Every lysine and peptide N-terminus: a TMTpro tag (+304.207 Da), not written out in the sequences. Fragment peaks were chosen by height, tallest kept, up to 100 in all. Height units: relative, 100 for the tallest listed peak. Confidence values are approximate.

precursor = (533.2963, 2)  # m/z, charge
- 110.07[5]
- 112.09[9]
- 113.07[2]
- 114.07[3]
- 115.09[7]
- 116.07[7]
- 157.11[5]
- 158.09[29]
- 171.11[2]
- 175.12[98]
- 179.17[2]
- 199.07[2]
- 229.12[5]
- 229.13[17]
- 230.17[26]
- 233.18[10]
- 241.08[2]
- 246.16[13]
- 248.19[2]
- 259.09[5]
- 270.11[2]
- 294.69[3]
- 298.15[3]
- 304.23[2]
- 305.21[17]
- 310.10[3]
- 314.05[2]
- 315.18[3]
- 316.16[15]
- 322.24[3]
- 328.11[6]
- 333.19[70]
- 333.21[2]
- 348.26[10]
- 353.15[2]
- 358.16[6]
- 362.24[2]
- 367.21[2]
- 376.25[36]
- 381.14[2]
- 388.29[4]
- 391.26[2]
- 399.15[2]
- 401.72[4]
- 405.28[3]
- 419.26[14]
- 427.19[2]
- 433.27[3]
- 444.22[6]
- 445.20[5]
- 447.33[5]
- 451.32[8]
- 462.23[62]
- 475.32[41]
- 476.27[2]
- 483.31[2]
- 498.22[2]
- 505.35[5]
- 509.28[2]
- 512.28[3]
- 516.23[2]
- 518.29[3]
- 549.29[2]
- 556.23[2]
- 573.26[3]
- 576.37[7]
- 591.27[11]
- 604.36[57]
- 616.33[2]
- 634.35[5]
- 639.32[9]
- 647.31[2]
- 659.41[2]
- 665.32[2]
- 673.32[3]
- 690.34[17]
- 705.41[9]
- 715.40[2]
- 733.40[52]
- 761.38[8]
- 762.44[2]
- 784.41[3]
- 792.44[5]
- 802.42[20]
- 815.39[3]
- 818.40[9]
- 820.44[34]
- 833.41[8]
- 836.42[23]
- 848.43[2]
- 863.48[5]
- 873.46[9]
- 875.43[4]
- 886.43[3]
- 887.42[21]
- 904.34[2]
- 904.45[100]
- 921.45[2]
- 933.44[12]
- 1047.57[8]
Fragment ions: 175.12 y(1) | 333.19 y(3) | 462.23 y(4) | 604.36 b(3) | 733.40 b(4) | 475.32 b(2) | 376.25 b(1) | 820.44 b(5) | 158.09 y(1)-NH3 | 802.42 b(5)-H2O | 690.34 y(6) | 305.21 tag ion | 229.13 y(2)-NH3 | 316.16 y(3)-NH3 | 246.16 y(2) | 591.27 y(5) | 348.26 a(1) | 112.09 imm. R-NH3 | 705.41 a(4) | 873.46 b(6)-H2O | 576.37 a(3) | 358.16 internal VEE | 444.22 y(4)-H2O | 792.44 a(5) | 259.09 internal EE | 229.12 internal VE | 445.20 y(4)-NH3 | 157.11 y(1)-H2O | 447.33 a(2) | 673.32 y(6)-NH3 | 315.18 y(3)-H2O | 573.26 y(5)-H2O | 241.08 internal EE-H2O | 715.40 b(4)-H2O
Potential peptides:
1. AVEESAR: 0.99
Monoisotopic mass: 1064.5787 Da; Error: -0.6 ppm; Share of listed intensity explained: 63%; Cleavages seen: 6 of 6; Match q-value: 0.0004; Species: Mus musculus; Order not shown by the fragments: none

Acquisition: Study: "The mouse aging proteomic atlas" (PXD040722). organism=Mus musculus. Sample details: strain: C57BL/6J; genotype: wild type; mixed in run: ages 6, 15, 24 and 30 months. Proteins were subjected to digestion with trypsin. MS/MS acquired on Orbitrap Fusion Lumos.